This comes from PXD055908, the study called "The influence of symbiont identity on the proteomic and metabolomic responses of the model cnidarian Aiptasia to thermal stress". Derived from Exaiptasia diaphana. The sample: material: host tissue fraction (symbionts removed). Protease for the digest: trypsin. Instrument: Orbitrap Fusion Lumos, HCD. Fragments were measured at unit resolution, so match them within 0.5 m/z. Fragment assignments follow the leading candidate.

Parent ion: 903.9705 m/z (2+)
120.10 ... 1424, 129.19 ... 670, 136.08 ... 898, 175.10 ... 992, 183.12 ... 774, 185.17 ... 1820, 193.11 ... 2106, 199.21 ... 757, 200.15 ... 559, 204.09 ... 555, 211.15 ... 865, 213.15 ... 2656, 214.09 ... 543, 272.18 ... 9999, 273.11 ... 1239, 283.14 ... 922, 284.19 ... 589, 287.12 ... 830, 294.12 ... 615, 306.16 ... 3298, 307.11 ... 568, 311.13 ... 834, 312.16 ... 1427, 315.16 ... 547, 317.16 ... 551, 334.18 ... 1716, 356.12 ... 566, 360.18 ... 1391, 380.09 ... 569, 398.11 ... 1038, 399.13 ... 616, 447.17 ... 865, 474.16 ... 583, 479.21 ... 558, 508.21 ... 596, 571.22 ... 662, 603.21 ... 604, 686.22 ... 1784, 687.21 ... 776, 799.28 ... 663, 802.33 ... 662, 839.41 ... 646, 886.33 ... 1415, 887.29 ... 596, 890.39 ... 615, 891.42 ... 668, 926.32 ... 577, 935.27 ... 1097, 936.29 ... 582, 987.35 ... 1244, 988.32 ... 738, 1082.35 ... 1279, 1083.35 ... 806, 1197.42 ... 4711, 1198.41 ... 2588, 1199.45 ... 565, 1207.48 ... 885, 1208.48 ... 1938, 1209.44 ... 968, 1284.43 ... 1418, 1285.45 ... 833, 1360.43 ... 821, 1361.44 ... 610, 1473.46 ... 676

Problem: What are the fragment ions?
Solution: 272.18: y2+, 1197.42: y11+, 213.15: b2+, 1198.41: y11+ isotope, 185.17: a2+, 686.22: y6+, 120.10: immonium F, 1284.43: y12+, 886.33: y8+, 360.18: b3+, 1082.35: y10-H2O+, 987.35: y9+, 175.10: y1+, 136.08: immonium Y, 1285.45: y12+ isotope, 1083.35: y10-H2O+ isotope, 687.21: y6+ isotope, 988.32: y9+ isotope, 799.28: y7+, 571.22: y5-H2O+, 802.33: b7-H2O+, 887.29: y8+ isotope, 474.16: y4+

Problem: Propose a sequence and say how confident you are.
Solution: IVFYSPLTSLPDSDPR, probability 99%

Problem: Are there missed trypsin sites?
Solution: Missed sites: 0.

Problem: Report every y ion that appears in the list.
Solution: y1, y2, y4, y6, y7, y8, y9, y11 and y12.

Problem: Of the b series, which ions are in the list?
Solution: b2 and b3.